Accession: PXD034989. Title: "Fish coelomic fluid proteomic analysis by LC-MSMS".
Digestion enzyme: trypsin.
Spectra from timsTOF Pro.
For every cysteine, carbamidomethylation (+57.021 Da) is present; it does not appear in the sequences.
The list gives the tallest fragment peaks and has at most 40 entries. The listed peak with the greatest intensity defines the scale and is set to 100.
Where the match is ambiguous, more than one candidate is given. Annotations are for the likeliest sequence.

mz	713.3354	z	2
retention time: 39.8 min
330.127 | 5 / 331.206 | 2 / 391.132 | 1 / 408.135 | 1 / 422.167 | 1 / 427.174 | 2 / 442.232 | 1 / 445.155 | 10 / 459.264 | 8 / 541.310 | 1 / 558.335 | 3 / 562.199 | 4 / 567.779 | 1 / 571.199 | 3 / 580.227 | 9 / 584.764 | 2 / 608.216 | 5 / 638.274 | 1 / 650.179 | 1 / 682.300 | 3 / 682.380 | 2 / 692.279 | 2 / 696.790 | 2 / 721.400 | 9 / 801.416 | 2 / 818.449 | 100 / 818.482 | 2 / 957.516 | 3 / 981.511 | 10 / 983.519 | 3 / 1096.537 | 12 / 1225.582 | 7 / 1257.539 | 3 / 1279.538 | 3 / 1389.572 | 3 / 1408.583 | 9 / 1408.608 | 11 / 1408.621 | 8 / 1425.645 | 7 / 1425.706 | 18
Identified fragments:
330.13,b3
331.21,y3
445.16,b4
459.26,y4
541.31,y5-NH3
558.34,y5
608.22,b5
721.40,y6
801.42,y7-NH3
818.45,y7
981.51,y8
1096.54,y9
1225.58,y10
Sequence: AEEDYPYVQGVR
Reliability: 0.99
Runners-up: none
Precursor mass error: -0.7 ppm
Explained intensity: 62%
Backbone bonds with an ion: 8 of 11
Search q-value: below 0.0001
Precursor neutral mass: 1424.656 Da
Order not shown by the fragments: A1-E2, G10-R12